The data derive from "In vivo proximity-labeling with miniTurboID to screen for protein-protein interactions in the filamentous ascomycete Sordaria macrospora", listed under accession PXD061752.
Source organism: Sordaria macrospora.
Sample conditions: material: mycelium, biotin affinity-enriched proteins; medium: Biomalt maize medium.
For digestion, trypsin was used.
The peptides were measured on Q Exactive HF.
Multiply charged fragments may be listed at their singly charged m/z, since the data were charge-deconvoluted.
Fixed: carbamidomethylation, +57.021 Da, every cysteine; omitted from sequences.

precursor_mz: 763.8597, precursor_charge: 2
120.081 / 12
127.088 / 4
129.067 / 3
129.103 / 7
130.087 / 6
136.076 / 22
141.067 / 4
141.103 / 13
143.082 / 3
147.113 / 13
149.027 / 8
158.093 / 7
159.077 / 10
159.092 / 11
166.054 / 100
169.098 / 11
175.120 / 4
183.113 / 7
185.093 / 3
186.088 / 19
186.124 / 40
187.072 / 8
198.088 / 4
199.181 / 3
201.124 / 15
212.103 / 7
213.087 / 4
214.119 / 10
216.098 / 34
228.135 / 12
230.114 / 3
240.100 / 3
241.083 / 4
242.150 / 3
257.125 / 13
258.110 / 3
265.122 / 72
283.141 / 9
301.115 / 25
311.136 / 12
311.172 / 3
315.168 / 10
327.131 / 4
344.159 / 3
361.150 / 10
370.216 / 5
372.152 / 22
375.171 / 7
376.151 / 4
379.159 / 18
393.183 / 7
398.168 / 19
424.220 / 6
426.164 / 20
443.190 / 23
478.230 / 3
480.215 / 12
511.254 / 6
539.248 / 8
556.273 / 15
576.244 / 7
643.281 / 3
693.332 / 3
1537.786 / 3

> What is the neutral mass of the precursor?
1525.705 Da, obtained as 2 × (m/z − 1.00728).

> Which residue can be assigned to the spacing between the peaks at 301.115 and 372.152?
The distance between the peaks is 71.037, which fits the residue mass of alanine (A), 71.037.

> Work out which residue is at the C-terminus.
Methionine [M].

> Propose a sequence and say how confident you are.
DANAALLSQYSQVM[Oxidation] [0.99]

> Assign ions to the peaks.
166.054 = y1, 265.122 = y2, 216.098 = internal SQ, 301.115 = b3, 443.190 = b5, 136.076 = imm. Y, 372.152 = b4, 426.164 = b5-NH3, 186.088 = internal AN, 379.159 = internal SQY, 201.124 = y2-CH4SO, 556.273 = b6, 257.125 = internal ANA, 228.135 = internal QV, 480.215 = y4, 159.077 = a2, 315.168 = internal SQV, 361.150 = internal SQY-H2O, 539.248 = b6-NH3, 187.072 = b2, 393.183 = y3, 375.171 = y3-H2O, 158.093 = internal AN-CO, 198.088 = internal SQ-H2O, 376.151 = y3-NH3, 643.281 = y5, 344.159 = a4, 478.230 = internal YSQV, 143.082 = internal AA

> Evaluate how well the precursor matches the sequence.
The calculated value is m/z 763.8614, and the resulting error is -2.2 ppm.